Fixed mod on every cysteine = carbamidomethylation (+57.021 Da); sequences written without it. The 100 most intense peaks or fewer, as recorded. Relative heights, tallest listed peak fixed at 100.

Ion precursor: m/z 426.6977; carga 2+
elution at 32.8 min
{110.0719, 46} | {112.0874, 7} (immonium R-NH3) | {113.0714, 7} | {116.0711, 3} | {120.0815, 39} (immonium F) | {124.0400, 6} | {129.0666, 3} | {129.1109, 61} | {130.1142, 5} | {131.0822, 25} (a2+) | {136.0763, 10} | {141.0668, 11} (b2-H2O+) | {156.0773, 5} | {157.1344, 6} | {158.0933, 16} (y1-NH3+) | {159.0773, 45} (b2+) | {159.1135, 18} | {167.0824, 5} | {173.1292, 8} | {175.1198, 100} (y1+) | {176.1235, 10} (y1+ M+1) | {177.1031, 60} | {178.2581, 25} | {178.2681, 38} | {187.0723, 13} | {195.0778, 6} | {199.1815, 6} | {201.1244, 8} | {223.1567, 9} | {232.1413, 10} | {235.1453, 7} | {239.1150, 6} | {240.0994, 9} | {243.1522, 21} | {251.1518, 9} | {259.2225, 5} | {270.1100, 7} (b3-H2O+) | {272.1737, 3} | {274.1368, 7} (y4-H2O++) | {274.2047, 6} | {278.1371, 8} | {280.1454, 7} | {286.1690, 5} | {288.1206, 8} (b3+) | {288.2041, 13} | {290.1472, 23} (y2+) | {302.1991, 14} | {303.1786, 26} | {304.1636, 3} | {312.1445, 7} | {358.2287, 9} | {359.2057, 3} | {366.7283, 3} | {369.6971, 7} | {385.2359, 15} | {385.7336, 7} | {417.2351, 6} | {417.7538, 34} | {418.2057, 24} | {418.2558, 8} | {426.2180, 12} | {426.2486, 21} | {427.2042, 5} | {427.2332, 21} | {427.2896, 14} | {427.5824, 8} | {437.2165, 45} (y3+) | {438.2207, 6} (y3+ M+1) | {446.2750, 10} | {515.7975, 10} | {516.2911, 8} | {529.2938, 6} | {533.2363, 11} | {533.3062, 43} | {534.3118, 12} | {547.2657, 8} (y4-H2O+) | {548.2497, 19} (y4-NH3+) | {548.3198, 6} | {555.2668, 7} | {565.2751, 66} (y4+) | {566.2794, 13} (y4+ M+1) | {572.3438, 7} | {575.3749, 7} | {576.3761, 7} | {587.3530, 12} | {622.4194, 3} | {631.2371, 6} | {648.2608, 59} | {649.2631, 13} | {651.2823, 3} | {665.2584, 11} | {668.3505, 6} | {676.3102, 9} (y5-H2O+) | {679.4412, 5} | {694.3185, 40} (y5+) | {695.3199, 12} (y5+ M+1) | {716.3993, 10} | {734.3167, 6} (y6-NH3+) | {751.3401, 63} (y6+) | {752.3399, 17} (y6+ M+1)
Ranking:
#1 TGEQFDR, probability 99%
Formula: C35H53N11O14
Calculated monoisotopic mass: 851.3773 Da
Error: +4.1 ppm
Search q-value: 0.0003
From protein: DNA-directed RNA polymerase subunit beta (rpoB, Q2K9M4)
Location: 1239-1245
Protein's organism: Rhizobium etli
Order not shown by the fragments: none
Looks chimeric with: GFDDDGAR (2+, m/z 426.68): y3+ = 303.18, y4+ = 418.21, y5+ = 533.24, y6+ = 648.26

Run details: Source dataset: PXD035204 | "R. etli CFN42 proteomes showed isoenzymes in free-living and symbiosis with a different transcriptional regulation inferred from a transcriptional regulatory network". This one is from Rhizobium etli CFN 42. Experimental condition: strain: CFN42; material: bacteroids from root nodules; setting: symbiosis with Phaseolus vulgaris; time: 18 days post-inoculation. Enzyme: trypsin. Mass spectrometer LTQ, fragmentation HCD.